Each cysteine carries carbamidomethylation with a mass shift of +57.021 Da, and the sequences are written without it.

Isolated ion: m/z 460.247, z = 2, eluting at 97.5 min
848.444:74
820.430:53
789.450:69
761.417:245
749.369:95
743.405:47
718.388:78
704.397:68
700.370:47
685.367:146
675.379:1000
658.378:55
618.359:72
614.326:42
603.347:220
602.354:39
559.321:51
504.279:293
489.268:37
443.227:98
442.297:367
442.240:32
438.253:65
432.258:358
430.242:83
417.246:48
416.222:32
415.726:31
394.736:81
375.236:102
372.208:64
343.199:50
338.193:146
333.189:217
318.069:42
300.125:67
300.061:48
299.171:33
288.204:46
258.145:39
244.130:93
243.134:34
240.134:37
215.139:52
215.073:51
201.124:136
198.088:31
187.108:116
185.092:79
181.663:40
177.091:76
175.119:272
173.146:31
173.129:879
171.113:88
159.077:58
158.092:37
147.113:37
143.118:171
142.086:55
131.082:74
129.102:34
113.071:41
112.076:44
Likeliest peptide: ASGTVESLR
Confidence in the match: secure
Matched intensity: 25% | Bonds covered: 8 of 8 | Protein's organism: Mycobacterium tuberculosis
Peak assignments: 175.119 is y1, 288.204 is y2, 375.236 is y3, 504.279 is y4, 603.347 is y5, 704.397 is y6, 761.417 is y7, 848.444 is y8, 159.077 is b2, 158.092 is y1-17, 244.130 is y4-17^2, 743.405 is y7-18, 372.208 is y7-18^2, 415.726 is y8-18^2, 198.088 is b3-18, 131.082 is a2, 240.134 is internal GTV-18, 258.145 is internal GTV

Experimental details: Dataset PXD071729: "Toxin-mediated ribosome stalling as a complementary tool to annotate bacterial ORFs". Organism of origin: Mycobacterium tuberculosis H37Rv. The peptides result from digestion with trypsin. The measurements were made on Orbitrap Eclipse.